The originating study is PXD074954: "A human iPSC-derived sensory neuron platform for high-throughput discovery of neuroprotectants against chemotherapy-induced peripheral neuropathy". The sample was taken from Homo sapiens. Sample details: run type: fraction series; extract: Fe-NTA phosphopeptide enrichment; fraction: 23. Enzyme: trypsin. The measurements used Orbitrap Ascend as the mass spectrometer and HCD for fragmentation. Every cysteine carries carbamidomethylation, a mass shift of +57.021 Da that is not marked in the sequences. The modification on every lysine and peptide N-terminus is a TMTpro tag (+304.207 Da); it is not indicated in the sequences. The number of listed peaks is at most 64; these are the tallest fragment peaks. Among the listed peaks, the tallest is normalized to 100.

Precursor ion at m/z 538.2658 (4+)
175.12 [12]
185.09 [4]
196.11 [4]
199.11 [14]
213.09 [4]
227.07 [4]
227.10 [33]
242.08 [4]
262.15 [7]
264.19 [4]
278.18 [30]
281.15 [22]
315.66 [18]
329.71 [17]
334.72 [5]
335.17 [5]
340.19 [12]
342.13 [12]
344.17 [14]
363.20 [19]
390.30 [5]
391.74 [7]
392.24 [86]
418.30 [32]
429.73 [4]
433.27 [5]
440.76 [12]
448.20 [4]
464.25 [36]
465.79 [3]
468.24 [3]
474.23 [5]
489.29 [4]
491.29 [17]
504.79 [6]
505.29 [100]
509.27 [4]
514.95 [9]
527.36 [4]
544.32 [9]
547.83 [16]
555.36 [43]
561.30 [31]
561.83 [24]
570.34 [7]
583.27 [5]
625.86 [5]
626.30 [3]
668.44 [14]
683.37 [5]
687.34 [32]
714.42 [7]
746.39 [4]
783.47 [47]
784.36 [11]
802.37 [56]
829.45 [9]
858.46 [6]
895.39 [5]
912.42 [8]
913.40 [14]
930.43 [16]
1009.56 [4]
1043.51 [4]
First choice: IHIDPEIQDGS[+79.9663]PTTSR
Conf.: 0.99
Formula: C82[13C]7H146N23[15N]2O34P | Error: -1.7 ppm | Intensity explained: 79% | Bonds covered: 14 of 15 | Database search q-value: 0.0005 | Source protein: PDZ and LIM domain protein 4 (PDLIM4, P50479) | Location: 102-117 | Order not shown by the fragments: G10-S11
Ions assigned:
175.12 [12] y1
185.09 [4] int. DP-28
196.11 [4] ?
199.11 [14] int. PT
213.09 [4] int. DP
227.07 [4] ?
227.10 [33] int. PE
242.08 [4] ?
262.15 [7] y2
264.19 [4] ?
278.18 [30] b2^2+
281.15 [22] y5^2+
315.66 [18] y6-98^2+
329.71 [17] ?
334.72 [5] b3^2+
335.17 [5] ?
340.19 [12] int. PEI
342.13 [12] int. DPE
344.17 [14] y7-98^2+
363.20 [19] y3
390.30 [5] a1
391.74 [7] ?
392.24 [86] b4^2+
418.30 [32] b1
429.73 [4] ?
433.27 [5] ?
440.76 [12] b5^2+
448.20 [4] ?
464.25 [36] y4
465.79 [3] ?
468.24 [3] int. PEIQ
474.23 [5] ?
489.29 [4] ?
491.29 [17] ?
504.79 [6] ?
505.29 [100] b6^2+
509.27 [4] ?
514.95 [9] ?
527.36 [4] a2
544.32 [9] ?
547.83 [16] ?
555.36 [43] b2
561.30 [31] y5
561.83 [24] b7^2+
570.34 [7] ?
583.27 [5] int. PEIQD
625.86 [5] b8^2+
626.30 [3] ?
668.44 [14] b3
683.37 [5] b9^2+
687.34 [32] y7-98
714.42 [7] ?
746.39 [4] b11-98^2+
783.47 [47] b4
784.36 [11] ?
802.37 [56] y8-98
829.45 [9] ?
858.46 [6] ?
895.39 [5] ?
912.42 [8] ?
913.40 [14] ?
930.43 [16] y9-98
1009.56 [4] b6
1043.51 [4] y10-98